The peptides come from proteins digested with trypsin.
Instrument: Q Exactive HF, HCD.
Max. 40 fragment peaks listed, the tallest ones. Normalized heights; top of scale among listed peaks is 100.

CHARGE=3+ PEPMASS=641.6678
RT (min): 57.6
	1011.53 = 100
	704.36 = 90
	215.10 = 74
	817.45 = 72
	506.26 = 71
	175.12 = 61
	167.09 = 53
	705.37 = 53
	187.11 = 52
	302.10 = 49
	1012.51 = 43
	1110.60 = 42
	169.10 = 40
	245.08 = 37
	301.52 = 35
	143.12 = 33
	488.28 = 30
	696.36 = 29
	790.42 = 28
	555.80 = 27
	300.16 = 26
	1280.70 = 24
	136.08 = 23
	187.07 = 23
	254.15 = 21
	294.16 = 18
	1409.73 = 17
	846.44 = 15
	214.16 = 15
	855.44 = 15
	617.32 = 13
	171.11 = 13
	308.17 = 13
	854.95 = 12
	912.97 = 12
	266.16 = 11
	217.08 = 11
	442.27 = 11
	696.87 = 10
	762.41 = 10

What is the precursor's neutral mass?
Multiplying (m/z − 1.00728) by 3 gives a neutral mass of 1921.982 Da.

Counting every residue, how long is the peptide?
It has 17 residues.

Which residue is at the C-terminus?
Arginine, symbol R.

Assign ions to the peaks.
y1 175.12 | y4 488.28 | y5 617.32 | y6 704.36 | y7 817.45 | y8 1011.53 | y8^2+ 506.26 | y9 1110.60 | y9^2+ 555.80 | y11 1280.70 | y12 1409.73 | y12^2+ 705.37 | y14^2+ 790.42 | y15^2+ 854.95 | b2 215.10 | y5-H2O^2+ 300.16 | y12-H2O^2+ 696.36 | y12-NH3^2+ 696.87 | y15-NH3^2+ 846.44 | a2 187.11 | int. GI-CO 143.12 | int. GI 171.11 | int. EG 187.07 | int. SE 217.08 | int. DE 245.08 | int. VH[Carbamidomethyl]-CO 266.16 | int. VH[Carbamidomethyl] 294.16 | int. DEG 302.10 | int. H[Carbamidomethyl]I 308.17

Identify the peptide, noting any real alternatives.
VDEGIEGLVH[Carbamidomethyl]ISELAER
Certainty: 90%
Lower-ranked matches: nothing close

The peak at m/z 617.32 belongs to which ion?
It is y5 at m/z 617.32: the last 5 residues (ELAER), charge 1+.